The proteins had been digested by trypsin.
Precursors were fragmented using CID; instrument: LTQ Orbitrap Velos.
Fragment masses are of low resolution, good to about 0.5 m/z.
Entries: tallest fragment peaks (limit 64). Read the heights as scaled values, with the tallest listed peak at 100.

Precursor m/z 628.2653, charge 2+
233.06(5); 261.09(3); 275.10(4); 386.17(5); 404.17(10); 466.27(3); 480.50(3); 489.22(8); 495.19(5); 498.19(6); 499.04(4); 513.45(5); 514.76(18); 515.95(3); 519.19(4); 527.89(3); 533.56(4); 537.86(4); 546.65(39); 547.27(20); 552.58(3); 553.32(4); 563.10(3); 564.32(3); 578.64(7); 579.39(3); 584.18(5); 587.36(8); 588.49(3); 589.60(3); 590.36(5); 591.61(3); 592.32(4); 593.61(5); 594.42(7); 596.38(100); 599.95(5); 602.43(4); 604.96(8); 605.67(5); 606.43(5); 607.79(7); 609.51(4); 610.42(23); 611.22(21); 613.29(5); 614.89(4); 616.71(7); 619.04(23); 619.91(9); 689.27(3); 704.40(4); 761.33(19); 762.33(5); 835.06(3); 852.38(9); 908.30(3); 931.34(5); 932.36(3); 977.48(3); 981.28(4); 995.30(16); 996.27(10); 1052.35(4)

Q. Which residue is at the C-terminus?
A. Lysine, symbol K.

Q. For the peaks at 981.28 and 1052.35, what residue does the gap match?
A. The gap is 71.07, which matches alanine (A), residue mass 71.04.

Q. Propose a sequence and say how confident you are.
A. YPSM(ox)GNADEAGK [0.99]

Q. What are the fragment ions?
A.
* 233.06 = a2
* 261.09 = b2
* 275.10 = y3
* 386.17 = y4-H2O
* 404.17 = y4
* 489.22 = y10-H2O^2+
* 495.19 = b4
* 519.19 = y5
* 546.65 = y11^2+
* 590.36 = y6
* 619.04 = prec-H2O^2+
* 704.40 = y7
* 761.33 = y8
* 762.33 = y8 13C
* 852.38 = b8
* 908.30 = y9
* 981.28 = b9
* 995.30 = y10
* 996.27 = y10 13C
* 1052.35 = b10

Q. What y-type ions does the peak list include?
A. y3, y4, y5, y6, y7, y8, y9, y10 and y11.